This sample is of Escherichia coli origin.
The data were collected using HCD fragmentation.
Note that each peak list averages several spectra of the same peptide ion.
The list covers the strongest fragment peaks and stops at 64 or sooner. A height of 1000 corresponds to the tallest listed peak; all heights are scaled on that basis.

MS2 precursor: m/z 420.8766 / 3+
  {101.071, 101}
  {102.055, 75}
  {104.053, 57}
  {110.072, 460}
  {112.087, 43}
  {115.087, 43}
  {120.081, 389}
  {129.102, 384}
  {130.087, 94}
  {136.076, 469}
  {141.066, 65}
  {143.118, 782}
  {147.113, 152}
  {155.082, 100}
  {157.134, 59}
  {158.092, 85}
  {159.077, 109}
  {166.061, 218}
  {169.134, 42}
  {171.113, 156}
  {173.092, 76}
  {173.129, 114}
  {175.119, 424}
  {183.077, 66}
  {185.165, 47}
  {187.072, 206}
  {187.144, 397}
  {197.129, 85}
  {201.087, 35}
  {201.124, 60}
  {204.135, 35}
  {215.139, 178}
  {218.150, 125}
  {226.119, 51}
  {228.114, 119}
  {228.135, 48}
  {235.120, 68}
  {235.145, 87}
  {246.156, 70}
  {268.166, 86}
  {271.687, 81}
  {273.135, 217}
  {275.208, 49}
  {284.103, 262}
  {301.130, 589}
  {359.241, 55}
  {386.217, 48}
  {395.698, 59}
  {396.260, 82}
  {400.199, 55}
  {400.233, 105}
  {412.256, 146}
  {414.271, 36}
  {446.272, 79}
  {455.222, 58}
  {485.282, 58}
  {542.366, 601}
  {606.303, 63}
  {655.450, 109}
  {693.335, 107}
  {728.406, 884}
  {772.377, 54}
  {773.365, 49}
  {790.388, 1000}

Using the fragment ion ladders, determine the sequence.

The precursor, m/z 420.8766 with charge state 3+, has neutral mass 1259.608 Da.

y series read C-terminus first; origin at water plus a proton (19.018):
y1 175.119: +156.101 = R
y2 246.156: +71.037 = A
y3 359.241: +113.085 = L/I
y4 446.272: +87.031 = S
y? 606.303: +160.031 = a gap that could be C + G
y? 693.335: +87.032 = S
y? 790.388: +97.053 = P
Interval from the last y ion to the full peptide (MH+): 470.23 = a gap, not read here

Together the steps give [gap 470.23]PS[gap 160.031]SLAR, with each open stretch written as its mass. L is written for L/I.

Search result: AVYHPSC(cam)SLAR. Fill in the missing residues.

- AVYH: calculated 470.228, observed 470.23
- C(cam): calculated 160.031, observed 160.031
Total: 1259.608 Da calculated, 1259.608 Da from the precursor.

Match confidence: 99%
Assignments: 790.388 y7 | 143.118 a2 | 136.076 imm(Y) | 110.072 imm(H) | 175.119 y1 | 171.113 b2 | 693.335 y6 | 158.092 y1-NH3 | 446.272 y4 | 246.156 y2 | 606.303 y5 | 395.698 y7^2+ | 455.222 y8-H2O^2+ | 359.241 y3 | 400.199 int(VYH) | 772.377 y7-H2O | 773.365 y7-NH3 | 112.087 imm(R-NH3)